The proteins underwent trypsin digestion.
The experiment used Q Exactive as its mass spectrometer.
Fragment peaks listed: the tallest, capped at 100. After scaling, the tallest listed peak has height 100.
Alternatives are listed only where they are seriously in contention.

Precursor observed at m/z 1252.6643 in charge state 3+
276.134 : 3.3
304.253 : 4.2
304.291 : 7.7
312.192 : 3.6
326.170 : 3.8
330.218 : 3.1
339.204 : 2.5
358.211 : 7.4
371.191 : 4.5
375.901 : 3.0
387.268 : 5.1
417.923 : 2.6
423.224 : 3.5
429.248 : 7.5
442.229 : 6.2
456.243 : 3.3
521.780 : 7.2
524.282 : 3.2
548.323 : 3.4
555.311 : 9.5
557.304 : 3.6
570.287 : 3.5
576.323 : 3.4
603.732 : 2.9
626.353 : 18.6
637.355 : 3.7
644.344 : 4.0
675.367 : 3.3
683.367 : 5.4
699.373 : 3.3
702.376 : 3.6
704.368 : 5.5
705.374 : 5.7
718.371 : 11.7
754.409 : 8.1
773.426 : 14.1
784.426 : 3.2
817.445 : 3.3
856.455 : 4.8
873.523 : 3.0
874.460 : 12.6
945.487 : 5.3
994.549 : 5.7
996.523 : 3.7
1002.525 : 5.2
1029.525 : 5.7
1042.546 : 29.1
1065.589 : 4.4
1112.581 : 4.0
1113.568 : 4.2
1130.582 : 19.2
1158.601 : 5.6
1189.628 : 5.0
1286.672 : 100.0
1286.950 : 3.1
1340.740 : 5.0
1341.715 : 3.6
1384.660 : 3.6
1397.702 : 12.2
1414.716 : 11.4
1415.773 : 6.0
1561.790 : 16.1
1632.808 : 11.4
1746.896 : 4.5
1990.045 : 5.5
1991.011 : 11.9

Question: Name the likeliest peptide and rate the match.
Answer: AAVEALAFTQQPITPDLPFLAFQPFPAGVSEDVLR
Chance of being right: 99%

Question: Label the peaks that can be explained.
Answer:
1286.672: y12+
1042.546: y10+
1130.582: b11+
626.353: b7+
1561.790: y14+
773.426: b8+
874.460: b9+
1397.702: y13-NH3+
718.371: y6+
1632.808: y15+
1414.716: y13+
555.311: b6+
429.248: PFLA internal
358.211: LPF internal
521.780: y10++
442.229: b5+
1990.045: y18+
945.487: y9+
1002.525: b10+
387.268: y3+
1340.740: b13+
1189.628: y11+
856.455: b9-H2O+
371.191: b4+
1113.568: b11-NH3+
1112.581: b11-H2O+
326.170: PDL internal
637.355: PITPDL internal
312.192: PIT internal
423.224: PDLP internal
276.134: FQ internal
817.445: y7+
339.204: QPI internal

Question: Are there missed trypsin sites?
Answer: None.

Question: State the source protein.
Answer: Tetratricopeptide repeat-containing protein (TGGT1_223710, S7UW94), residues 884 to 918.

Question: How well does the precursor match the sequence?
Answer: Taking 1252.6610 as the calculated m/z, the error equals +2.7 ppm.